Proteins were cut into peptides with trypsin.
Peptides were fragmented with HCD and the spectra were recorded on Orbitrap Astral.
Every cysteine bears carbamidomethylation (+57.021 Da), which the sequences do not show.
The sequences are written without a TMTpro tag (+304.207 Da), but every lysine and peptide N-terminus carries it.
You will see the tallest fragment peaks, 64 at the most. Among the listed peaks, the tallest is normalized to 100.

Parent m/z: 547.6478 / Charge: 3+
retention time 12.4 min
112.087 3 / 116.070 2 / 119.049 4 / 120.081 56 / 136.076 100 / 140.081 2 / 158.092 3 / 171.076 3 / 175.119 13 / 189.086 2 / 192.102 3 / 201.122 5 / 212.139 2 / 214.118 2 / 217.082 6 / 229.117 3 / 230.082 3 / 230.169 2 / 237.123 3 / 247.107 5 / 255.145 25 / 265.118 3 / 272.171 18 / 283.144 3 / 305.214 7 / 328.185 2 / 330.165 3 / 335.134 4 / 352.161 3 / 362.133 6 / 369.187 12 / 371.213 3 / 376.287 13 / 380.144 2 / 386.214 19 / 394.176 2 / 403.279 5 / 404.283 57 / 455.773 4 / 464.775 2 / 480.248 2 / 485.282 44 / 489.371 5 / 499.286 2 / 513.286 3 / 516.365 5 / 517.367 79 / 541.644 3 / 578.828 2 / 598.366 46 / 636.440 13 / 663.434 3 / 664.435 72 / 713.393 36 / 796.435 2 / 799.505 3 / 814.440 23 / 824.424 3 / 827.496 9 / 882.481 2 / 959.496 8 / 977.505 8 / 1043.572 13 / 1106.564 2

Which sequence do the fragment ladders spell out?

A neutral mass of 1639.922 Da follows from the precursor at m/z 547.6478 with charge 3+.

y fragments, read from the C-terminus, starting with one water and one proton (19.018):
y1 175.119: +156.101 = R
y2 272.171: +97.052 = P
y3 386.214: +114.043 = N
y4 485.282: +99.068 = V
y5 598.366: +113.084 = L/I
y6 713.393: +115.027 = D
y7 814.440: +101.047 = T
y8 977.505: +163.065 = Y
Step from the last y ion to MH+: 663.42 = an open gap

b ladder, starting at 1.007 for a proton, read from the N-terminus:
b1 404.283: +403.276 = V with the terminal +304.21
b2 517.367: +113.084 = L/I
b3 664.435: +147.068 = F
b4 827.496: +163.061 = Y
b6 1043.572: +216.076 = perhaps D + T, or E + S (order unknown)

The match is the peptide VLFYTDLVNPR. Its calculated mass is 1639.926 Da. Caveat: nothing in these steps tells L from I.

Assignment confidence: 0.99
Peak assignments: 136.08 imm(Y), 517.37 b2, 664.44 b3, 404.28 b1, 120.08 imm(F), 598.37 y5, 485.28 y4, 713.39 y6, 255.15 y2-17, 814.44 y7, 386.21 y3, 272.17 y2, 376.29 a1, 1043.57 b6, 175.12 y1, 636.44 a3, 369.19 y3-17, 827.50 b4, 959.50 y8-18, 977.51 y8, 305.21 tag ion, 362.13 internal YTD-18, 217.08 internal TD, 201.12 internal DL-28, 247.11 internal YT-18, 489.37 a2, 799.51 a4, 541.64 precursor-18^3, 330.17 internal TDL, 158.09 y1-17, 237.12 internal YT-28, 265.12 internal YT, 112.09 imm(R-17), 229.12 internal DL, 380.14 internal YTD, 214.12 internal VN, 1106.56 y9-18, 189.09 internal TD-28, 796.44 y7-18, 480.25 y8-18^2, 328.19 internal DLV